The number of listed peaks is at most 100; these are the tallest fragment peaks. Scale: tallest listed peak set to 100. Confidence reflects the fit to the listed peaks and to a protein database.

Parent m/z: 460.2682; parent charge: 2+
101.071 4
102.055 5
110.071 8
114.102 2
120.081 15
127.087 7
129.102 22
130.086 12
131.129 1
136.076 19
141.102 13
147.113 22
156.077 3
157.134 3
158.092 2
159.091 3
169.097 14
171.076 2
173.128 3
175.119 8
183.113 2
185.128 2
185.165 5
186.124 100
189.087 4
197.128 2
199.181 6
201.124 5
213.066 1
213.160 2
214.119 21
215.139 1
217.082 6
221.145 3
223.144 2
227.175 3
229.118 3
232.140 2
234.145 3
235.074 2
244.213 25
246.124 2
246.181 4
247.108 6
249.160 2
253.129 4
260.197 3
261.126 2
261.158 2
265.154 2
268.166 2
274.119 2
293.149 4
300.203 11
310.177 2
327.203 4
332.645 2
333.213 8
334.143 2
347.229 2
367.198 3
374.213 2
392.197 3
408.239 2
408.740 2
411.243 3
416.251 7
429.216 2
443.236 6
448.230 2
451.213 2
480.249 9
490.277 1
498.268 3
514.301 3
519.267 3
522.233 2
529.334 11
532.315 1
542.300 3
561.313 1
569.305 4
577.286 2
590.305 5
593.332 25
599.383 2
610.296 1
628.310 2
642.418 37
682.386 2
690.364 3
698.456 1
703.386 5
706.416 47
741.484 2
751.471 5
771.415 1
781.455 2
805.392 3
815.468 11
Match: NVLLM[+15.9949]SVK
Posterior probability: 99%
Modified residues: oxidation on M5
Molecular formula: C40H74N10O12S
Precursor mass error: +1.1 ppm
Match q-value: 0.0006
Identified fragments:
129.102  y1-H2O
130.086  y1-NH3
147.113  y1
186.124  a2
214.119  b2
246.181  y2
310.177  b3-NH3
327.203  b3
333.213  y3
334.143  int M[+15.9949]SV
374.213  int LLM[+15.9949]
416.251  y4-CH4SO
480.249  y4
529.334  y5-CH4SO
593.332  y5
642.418  y6-CH4SO
706.416  y6
741.484  y7-CH4SO

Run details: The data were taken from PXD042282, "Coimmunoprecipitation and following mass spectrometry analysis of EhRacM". Species: Entamoeba histolytica HM-1:IMSS. Recorded for this sample: strain: HM-1:IMSS; material: trophozoites; genotype: empty vector (pEhEx-HA mock); treatment: DSP crosslinking; medium: BIS medium; extract: anti-HA co-immunoprecipitation eluate. Proteins were digested with trypsin. Instrument for these spectra: Orbitrap Fusion Lumos.